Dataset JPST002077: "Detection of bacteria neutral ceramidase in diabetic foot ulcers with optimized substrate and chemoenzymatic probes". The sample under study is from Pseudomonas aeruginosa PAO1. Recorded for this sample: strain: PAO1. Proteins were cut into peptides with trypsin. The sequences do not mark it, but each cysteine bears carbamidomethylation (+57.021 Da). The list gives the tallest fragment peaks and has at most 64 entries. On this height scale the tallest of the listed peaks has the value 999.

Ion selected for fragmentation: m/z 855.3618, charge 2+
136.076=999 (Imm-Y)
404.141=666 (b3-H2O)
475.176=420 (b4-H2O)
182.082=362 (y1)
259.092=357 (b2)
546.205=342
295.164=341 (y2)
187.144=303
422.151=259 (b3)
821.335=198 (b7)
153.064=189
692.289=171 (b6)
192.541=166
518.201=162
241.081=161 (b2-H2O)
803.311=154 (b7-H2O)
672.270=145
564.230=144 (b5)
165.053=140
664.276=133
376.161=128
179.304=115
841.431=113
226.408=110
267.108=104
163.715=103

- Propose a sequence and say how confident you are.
  EEYAAQEYEGGSTLY
Match probability: 99%

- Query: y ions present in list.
  y1 and y2.

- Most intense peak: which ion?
  The peak at m/z 136.076 is assigned to Imm-Y, which represents the immonium ion of tyrosine.

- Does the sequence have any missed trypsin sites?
  None were missed.

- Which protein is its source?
  Neutral ceramidase (PA0845, Q9I596), residues 477 to 491.